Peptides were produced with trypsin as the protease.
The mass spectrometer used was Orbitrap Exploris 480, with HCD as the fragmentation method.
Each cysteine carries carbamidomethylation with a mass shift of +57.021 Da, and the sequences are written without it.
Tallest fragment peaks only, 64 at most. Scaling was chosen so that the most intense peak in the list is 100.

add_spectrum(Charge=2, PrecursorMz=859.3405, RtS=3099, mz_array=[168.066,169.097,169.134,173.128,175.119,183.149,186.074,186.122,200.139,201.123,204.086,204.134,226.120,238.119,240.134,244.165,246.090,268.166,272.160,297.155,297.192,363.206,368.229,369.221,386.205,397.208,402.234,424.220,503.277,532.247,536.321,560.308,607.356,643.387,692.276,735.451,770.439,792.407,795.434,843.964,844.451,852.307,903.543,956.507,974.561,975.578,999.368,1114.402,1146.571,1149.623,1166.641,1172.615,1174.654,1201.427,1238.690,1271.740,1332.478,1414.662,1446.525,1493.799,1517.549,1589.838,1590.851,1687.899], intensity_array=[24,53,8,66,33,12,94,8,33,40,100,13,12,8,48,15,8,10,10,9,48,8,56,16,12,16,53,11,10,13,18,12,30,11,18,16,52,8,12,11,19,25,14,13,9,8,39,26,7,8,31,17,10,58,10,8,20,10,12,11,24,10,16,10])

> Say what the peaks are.
a2 173.13; y1 175.12; b2 201.12; a3 244.17; b3 272.16; b4 386.21; y5 532.25; y6 692.28; y7 852.31; y8 999.37; y9 1114.40; y10 1201.43; y11 1332.48; y12 1446.53; y13 1517.55

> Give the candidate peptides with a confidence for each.
TVANMSDFCCGANDR
Posterior probability: 0.99

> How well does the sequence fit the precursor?
With a calculated m/z of 859.3400, the error comes to +0.6 ppm.

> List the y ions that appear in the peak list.
y1, y5, y6, y7, y8, y9, y10, y11, y12 and y13.

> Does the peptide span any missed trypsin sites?
None were missed.